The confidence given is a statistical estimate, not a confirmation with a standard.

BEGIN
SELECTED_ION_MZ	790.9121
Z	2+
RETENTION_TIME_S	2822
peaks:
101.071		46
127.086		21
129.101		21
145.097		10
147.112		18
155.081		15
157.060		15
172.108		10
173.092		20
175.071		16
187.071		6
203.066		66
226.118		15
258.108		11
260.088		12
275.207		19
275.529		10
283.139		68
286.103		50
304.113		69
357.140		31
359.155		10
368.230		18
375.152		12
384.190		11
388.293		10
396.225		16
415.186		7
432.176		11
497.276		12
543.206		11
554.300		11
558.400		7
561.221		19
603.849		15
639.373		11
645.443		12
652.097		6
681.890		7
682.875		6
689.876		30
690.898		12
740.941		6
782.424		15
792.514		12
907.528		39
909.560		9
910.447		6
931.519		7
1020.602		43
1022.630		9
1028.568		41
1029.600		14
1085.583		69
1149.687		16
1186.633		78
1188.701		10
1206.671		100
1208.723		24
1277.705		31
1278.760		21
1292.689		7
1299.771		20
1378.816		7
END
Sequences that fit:
* SDTAGELDFSGLLKK (prob. 99%)
Calculated monoisotopic mass: 1579.8094 Da | Matched intensity: 50% | Bonds covered: 10 of 14 | Organism: Homo sapiens | Neutral mass: 1579.810 Da | Order not shown by the fragments: S1-D2, D8-S10, G11-L12
Peak labels:
m/z 147.112: y1+
m/z 275.207: y2+
m/z 388.293: y3+
m/z 558.400: y5+
m/z 907.528: y8+
m/z 1020.602: y9+
m/z 1206.671: y11+
m/z 603.849: y11++
m/z 1277.705: y12+
m/z 689.876: y13++
m/z 203.066: b2+
m/z 304.113: b3+
m/z 375.152: b4+
m/z 432.176: b5+
m/z 561.221: b6+
m/z 129.101: y1-H2O+
m/z 286.103: b3-H2O+
m/z 357.140: b4-H2O+
m/z 543.206: b6-H2O+
m/z 175.071: a2+
m/z 145.097: TA-CO internal
m/z 155.081: TA-H2O internal
m/z 173.092: TA internal
m/z 187.071: GE internal
m/z 258.108: AGE internal
m/z 359.155: TAGE internal

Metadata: The sample under study is from Homo sapiens. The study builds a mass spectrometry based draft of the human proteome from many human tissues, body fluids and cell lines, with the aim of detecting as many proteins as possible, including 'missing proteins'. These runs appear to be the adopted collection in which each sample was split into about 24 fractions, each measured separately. Protein cleavage by trypsin. Fragmentation was carried out by HCD.